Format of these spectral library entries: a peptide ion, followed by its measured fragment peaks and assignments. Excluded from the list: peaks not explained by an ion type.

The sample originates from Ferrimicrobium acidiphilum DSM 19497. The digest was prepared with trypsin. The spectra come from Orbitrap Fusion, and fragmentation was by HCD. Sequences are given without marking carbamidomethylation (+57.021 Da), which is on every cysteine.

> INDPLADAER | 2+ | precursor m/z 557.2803
175.118 6 y1+
228.135 10 b2+
343.160 12 b3+
375.200 9 y3+
386.204 22 y7++
490.224 9 y4+
561.265 24 y5+
674.350 21 y6+
771.403 100 y7+
886.432 36 y8+
1000.471 19 y9+
Match probability: 99%

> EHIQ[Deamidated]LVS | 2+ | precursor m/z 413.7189
88.039 6 y1-H2O+
102.054 1 a1+
106.049 80 y1+
110.071 9 imm H
187.107 3 y2-H2O+
205.117 6 y2+
223.155 4 internal-HI-CO
243.135 6 internal-IQ[Deamidated]
249.098 32 b2-H2O+
251.150 8 internal-HI
267.108 64 b2+
356.218 6 internal-IQ[Deamidated]L
362.182 19 b3-H2O+
380.193 55 b3+
481.241 8 a4+
491.225 41 b4-H2O+
493.277 8 internal-HIQ[Deamidated]L
509.236 100 b4+
594.325 22 a5+
604.309 13 b5-H2O+
622.320 65 b5+
693.390 4 a6+
721.390 8 b6+
Match probability: 99%

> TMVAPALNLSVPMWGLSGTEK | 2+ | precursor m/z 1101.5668
233.096 13 b2+
332.164 15 b3+
396.226 6 internal-PALN
434.229 7 y4+
509.309 10 internal-PALNL
521.256 6 y5+
691.366 8 y7+
877.453 9 y8+
900.475 11 y17++
1105.538 100 y10+
1204.600 16 y11+
1291.632 28 y12+
1404.720 13 y13+
1518.761 26 y14+
1799.931 28 y17+
Match probability: 99%

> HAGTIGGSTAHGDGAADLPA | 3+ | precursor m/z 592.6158
181.109 2 a2+
187.108 68 y2+
209.103 9 b2+
462.248 2 b5-H2O+
480.262 2 b5+
581.760 5 b13++
610.276 4 b14++
645.798 13 b15++
681.316 6 b16++
729.824 8 b17-H2O++
730.327 9 b17-H2O++ M+1
738.829 100 b17++
786.368 6 y9+
795.372 23 b18++
795.872 30 b18++ M+1
853.422 3 b10+
990.477 3 b11+
991.475 3 b11+ M+1
Match probability: 99%